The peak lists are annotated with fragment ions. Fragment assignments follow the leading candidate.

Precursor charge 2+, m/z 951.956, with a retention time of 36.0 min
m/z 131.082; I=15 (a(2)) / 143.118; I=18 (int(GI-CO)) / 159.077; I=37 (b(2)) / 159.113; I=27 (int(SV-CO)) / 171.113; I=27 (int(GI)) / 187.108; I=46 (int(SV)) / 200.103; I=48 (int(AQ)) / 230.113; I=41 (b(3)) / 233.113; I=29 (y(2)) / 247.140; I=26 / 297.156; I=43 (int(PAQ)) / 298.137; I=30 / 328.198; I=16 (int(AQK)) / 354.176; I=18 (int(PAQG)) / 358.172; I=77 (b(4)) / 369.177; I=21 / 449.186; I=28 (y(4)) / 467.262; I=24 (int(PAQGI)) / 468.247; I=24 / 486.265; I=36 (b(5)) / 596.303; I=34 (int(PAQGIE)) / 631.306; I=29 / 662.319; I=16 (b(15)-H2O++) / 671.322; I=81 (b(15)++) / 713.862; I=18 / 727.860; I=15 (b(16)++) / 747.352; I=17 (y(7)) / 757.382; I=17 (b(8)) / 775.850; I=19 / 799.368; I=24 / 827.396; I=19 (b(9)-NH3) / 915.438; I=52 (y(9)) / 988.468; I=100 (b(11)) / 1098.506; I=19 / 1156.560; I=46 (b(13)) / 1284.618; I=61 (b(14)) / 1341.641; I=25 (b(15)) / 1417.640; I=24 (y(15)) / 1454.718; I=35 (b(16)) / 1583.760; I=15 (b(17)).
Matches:
* SAAQKPSSSGSPAQGIESVD	very high
Chemical formula: C77H127N23O33
Matched intensity: 84%
Bond coverage: 12 of 19
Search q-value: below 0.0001
Source protein: Gamma-taxilin (Txlng, Q8BHN1)
Location: 505-524
Precursor neutral mass: 1901.897 Da
Order not shown by the fragments: S1-A2, P6-S8, S9-S11, P12-A13, V19-D20

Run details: The sample was sourced from Mus musculus. Conditions of this sample: material: nuclear extract; extract: GFP-trap immunoprecipitate. Proteins were subjected to digestion with trypsin. Acquired on Q Exactive HF-X with HCD.